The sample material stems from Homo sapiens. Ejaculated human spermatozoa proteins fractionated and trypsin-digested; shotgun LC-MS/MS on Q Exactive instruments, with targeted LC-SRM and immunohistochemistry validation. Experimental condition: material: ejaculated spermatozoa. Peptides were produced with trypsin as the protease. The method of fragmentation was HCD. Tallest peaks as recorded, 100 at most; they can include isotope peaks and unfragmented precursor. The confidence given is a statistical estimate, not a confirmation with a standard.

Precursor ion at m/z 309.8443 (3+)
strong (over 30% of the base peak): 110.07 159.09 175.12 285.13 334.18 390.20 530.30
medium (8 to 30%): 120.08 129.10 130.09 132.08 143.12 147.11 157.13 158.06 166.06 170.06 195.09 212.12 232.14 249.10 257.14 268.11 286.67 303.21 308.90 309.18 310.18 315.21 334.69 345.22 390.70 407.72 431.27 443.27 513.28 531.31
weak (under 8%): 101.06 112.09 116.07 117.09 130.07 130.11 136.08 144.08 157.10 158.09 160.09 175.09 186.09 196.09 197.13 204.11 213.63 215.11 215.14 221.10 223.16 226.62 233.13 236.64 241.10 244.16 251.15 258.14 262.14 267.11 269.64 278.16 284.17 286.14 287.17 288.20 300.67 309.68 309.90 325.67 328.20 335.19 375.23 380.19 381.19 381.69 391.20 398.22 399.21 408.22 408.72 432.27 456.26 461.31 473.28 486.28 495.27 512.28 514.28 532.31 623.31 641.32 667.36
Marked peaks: 110.07 imm H, 112.09 imm R-NH3, 120.08 imm F, 158.09 y(1)-NH3, 175.12 y(1), 186.09 internal-GQ, 195.09 internal-HG, 215.11 y(2)-NH3, 232.14 y(2), 257.14 y(5)-NH3++, 285.13 internal-FH, 286.14 internal-FH iso1, 325.67 y(6)-NH3++, 328.20 y(3)-NH3, 334.18 y(6)++, 334.69 y(6)++ iso1, 335.19 y(6)++ iso2, 345.22 y(3), 398.22 b(3), 399.21 y(7)-NH3++, 407.72 y(7)++, 408.22 y(7)++ iso1, 408.72 y(7)++ iso2, 456.26 y(4)-NH3, 473.28 y(4), 513.28 y(5)-NH3, 514.28 y(5)-NH3 iso1, 530.30 y(5), 531.31 y(5) iso1, 532.31 y(5) iso2, 667.36 y(6)
Interpretation: IFHGQLGR 0.99
Modified residues: none | Precursor error: +2.6 ppm | Backbone bonds with an ion: 7 of 7 | Protein: Lipase member I (LIPI, Q6XZB0) | Position in protein: 171-178 | Species: Homo sapiens | Residues the ladder does not order: none